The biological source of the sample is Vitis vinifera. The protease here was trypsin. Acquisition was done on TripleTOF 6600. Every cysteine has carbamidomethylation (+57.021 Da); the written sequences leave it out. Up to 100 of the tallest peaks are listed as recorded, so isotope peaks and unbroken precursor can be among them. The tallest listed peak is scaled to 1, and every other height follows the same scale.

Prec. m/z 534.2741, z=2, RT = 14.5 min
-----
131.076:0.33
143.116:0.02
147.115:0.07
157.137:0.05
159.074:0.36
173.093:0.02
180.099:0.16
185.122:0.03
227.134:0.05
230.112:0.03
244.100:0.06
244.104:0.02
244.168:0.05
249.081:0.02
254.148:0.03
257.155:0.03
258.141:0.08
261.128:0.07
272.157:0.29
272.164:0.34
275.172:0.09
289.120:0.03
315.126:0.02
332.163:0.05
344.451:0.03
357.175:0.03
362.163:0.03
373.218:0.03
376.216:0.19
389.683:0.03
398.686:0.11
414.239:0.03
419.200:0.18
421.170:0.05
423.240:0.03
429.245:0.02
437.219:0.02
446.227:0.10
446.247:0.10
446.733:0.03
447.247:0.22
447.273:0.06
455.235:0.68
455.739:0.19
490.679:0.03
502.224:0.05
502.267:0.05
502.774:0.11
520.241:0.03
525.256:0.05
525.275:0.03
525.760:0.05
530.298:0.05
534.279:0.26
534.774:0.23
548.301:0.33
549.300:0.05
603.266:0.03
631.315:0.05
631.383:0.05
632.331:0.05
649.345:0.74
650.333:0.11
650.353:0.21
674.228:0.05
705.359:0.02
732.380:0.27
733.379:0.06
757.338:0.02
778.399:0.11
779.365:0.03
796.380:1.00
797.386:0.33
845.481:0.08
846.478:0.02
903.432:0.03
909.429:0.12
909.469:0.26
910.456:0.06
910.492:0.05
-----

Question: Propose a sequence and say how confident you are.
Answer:
* SAIM[Oxidation]TTATQK, 99%

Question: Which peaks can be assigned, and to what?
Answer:
y7+ 796.380
y6+ 649.345
y8++ 455.235
b2+ 159.074
b3+ 272.164
y7+ 13C 797.386
a2+ 131.076
y5+ 548.301
y7-CH4SO+ 732.380
y8+ 909.469
y4+ 447.247
y6+ 13C 650.353
y3+ 376.216
y8++ 13C 455.739
b4+ 419.200
y7-H2O+ 778.399
y7++ 398.686
y8-H2O++ 446.227
y2+ 275.172
y2-NH3+ 258.141
int IM[Oxidation] 261.128
y1+ 147.115
y7-CH4SO+ 13C 733.379
a3+ 244.168
int AIM[Oxidation] 332.163
int M[Oxidation]TTA 421.170
b5-H2O+ 502.224
parent-CH4SO++ 502.267
parent-NH3++ 525.760
y5-H2O+ 530.298
y5+ 13C 549.300
y6-H2O+ 631.315
y6-NH3+ 632.331
int TQ 230.112
b3-H2O+ 254.148
y2-H2O+ 257.155
y7-H2O++ 389.683
y8-CH4SO++ 423.240
y8-H2O++ 13C 446.733
b5+ 520.241
parent-H2O++ 525.275
b6-H2O+ 603.266
y7-NH3+ 779.365
b9-H2O+ 903.432
int TA 173.093
y4-H2O+ 429.245

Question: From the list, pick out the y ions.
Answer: y1, y2, y3, y4, y5, y6, y7 and y8.

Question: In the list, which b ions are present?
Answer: b2, b3, b4 and b5.

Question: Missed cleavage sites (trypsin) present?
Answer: None present.

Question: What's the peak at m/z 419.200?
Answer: That's b4+ at m/z 419.200, in other words the first 4 residues (SAIM), charge 1+.